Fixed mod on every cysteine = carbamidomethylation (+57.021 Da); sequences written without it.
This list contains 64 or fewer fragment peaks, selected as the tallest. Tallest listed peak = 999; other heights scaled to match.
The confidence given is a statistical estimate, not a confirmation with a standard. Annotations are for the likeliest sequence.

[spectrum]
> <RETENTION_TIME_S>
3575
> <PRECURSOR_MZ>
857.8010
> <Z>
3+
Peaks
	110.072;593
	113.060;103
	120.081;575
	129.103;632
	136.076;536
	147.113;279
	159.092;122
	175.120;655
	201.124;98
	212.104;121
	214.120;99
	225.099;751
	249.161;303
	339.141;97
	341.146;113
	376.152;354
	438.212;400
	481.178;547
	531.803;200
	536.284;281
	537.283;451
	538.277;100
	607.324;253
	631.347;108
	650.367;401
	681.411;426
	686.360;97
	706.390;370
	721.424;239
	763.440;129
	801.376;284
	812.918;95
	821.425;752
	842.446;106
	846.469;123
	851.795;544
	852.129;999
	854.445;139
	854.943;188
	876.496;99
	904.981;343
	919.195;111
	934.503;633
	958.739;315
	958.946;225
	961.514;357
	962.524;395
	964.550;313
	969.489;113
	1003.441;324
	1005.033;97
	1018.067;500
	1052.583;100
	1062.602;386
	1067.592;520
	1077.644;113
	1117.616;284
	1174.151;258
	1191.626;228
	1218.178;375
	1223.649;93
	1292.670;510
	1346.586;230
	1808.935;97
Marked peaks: 175.120 is y1 | 536.284 is y4 | 607.324 is y5 | 706.390 is y6 | 821.425 is y7 | 934.503 is y8 | 1062.602 is y9 | 531.803 is y9²⁺ | 1191.626 is y10 | 1292.670 is y11 | 854.445 is y15²⁺ | 1808.935 is y16 | 904.981 is y16²⁺ | 961.514 is y17²⁺ | 1018.067 is y18²⁺ | 1067.592 is y19²⁺ | 1174.151 is y21²⁺ | 225.099 is b2 | 339.141 is b3 | 438.212 is b4 | 537.283 is b5 | 650.367 is b6 | 763.440 is b7 | 1052.583 is b10 | 846.469 is b8-H2O | 631.347 is b12-H2O²⁺ | 851.795 is precursor-H2O³⁺ | 852.129 is precursor-NH3³⁺ | 214.120 is int NV | 110.072 is immonium H | 120.081 is immonium F | 854.943 is y15²⁺ iso1
Sequences that fit:
1. HSNVVILTTSNITEKIDVAFVDR (confidence 0.99)
Monoisotopic mass: 2570.3704 Da
Explained intensity: 61%
Backbone bonds with an ion: 17 of 22
Protein match: Pachytene checkpoint protein 2 homolog (TRIP13, Q15645)
Organism: Homo sapiens
Observed mass: 2570.381 Da
Order not shown by the fragments: H1-S2, T9-S10, N11-I12, F20-D22

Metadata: Sample: Homo sapiens. The protease here was trypsin. The peptide ions were fragmented by HCD.